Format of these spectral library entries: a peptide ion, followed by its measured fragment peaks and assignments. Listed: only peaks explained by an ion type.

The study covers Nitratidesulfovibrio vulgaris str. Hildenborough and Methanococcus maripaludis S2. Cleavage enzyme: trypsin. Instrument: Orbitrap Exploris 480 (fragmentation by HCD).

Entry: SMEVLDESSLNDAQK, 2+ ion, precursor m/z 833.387
```text
102.055 <5> = Imm-E
129.102 <32> = y1-H2O
130.086 <5> = y1-NH3
147.113 <14> = y1
183.113 <5> = int(SL-H2O)
191.085 <40> = a2
201.123 <14> = int(SL)
219.080 <46> = b2
229.119 <17> = int(EV)
258.145 <7> = y2-NH3
261.090 <7> = int(ME)
346.209 <10> = y3
348.123 <100> = b3
419.196 <13> = a4
429.180 <5> = b4-H2O
447.192 <37> = b4
461.234 <11> = y4
575.279 <19> = y5
688.362 <11> = y6
775.396 <24> = y7
862.428 <37> = y8
973.459 <7> = y9-H2O
991.470 <34> = y9
1089.475 <7> = y10-NH3
1106.498 <73> = y10
1202.566 <6> = y11-NH3
1219.584 <69> = y11
1318.663 <16> = y12
1447.695 <8> = y13
```
Confidence: 99%

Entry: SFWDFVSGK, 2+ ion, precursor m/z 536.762
```text
120.081 <16> = Imm-F
129.103 <3> = y1-H2O
147.113 <2> = y1
159.092 <28> = Imm-W
204.135 <5> = y2
207.114 <100> = a2
235.109 <13> = b2
263.103 <2> = int(DF)
273.157 <1> = y3-H2O
291.167 <23> = y3
302.115 <7> = int(WD)
362.173 <2> = int(DFV)
390.236 <9> = y4
411.197 <15> = y7-NH3^2
419.710 <1> = y7^2
421.185 <1> = b3
449.184 <12> = int(FWD)
548.253 <2> = int(WDFV)
634.324 <1> = y6-H2O
652.333 <32> = y6
820.400 <2> = y7-H2O
821.389 <3> = y7-NH3
838.413 <62> = y7
```
Confidence: 99%

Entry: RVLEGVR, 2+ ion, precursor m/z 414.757
```text
112.087 <6> = Imm-R-NH3
157.109 <6> = y1-H2O
158.093 <14> = y1-NH3
175.120 <39> = y1
228.184 <2> = a2
239.154 <2> = b2-NH3
256.175 <2> = b2
257.162 <2> = y2-NH3
314.184 <2> = y3-NH3
331.210 <22> = y3
352.237 <2> = b3-NH3
369.262 <5> = b3
405.752 <7> = precursor-H2O^2
406.244 <100> = precursor-NH3^2
460.255 <3> = y4
470.311 <6> = a4
481.275 <4> = b4-NH3
498.305 <17> = b4
538.300 <6> = b5-NH3
555.328 <29> = b5
573.339 <21> = y5
626.402 <31> = a6
636.380 <2> = b6-H2O
637.372 <3> = b6-NH3
654.396 <27> = b6
672.405 <31> = y6
```
Confidence: 99%

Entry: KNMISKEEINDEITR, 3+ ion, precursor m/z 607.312
```text
101.108 <11> = a1
102.055 <13> = Imm-E
104.053 <11> = Imm-M
175.119 <46> = y1
216.134 <19> = int(SK)
226.121 <16> = b2-NH3
243.143 <10> = b2
246.091 <27> = int(NM)
276.167 <16> = y2
359.174 <16> = int(NMI)
389.254 <23> = y3
480.741 <15> = b8^2
487.266 <15> = b4
518.293 <38> = y4
528.278 <10> = b9-H2O^2
601.317 <16> = precursor-H2O^3
601.639 <52> = precursor-NH3^3
623.818 <17> = y10^2
633.319 <45> = y5
667.334 <42> = y11^2
723.876 <18> = y12^2
724.378 <20> = y12^2 M+1
747.365 <100> = y6
780.883 <10> = y13-NH3^2
789.400 <42> = y13^2
837.909 <19> = y14-NH3^2
846.417 <63> = y14^2
860.446 <43> = y7
989.489 <38> = y8
1118.536 <48> = y9
1333.671 <28> = y11
```
Confidence: 99%

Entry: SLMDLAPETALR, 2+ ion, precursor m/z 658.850
```text
104.053 <10> = Imm-M
141.103 <2> = int(AP-CO)
169.098 <4> = int(AP)
173.129 <32> = a2
175.119 <7> = y1
201.124 <25> = b2
247.075 <8> = int(MD)
300.156 <3> = int(DLA)
332.165 <3> = b3
343.696 <3> = y6^2
360.160 <11> = int(LMD)
411.224 <3> = int(LAPE)
429.178 <7> = b4-H2O
431.197 <3> = int(MDLA)
447.194 <13> = b4
460.290 <5> = y4
532.283 <4> = a5
542.266 <3> = b5-H2O
560.279 <4> = b5
572.301 <4> = y5-NH3
613.306 <3> = b6-H2O
631.320 <3> = b6
686.386 <100> = y6
757.423 <52> = y7
870.508 <21> = y8
985.535 <32> = y9
1116.575 <22> = y10
```
Confidence: 99%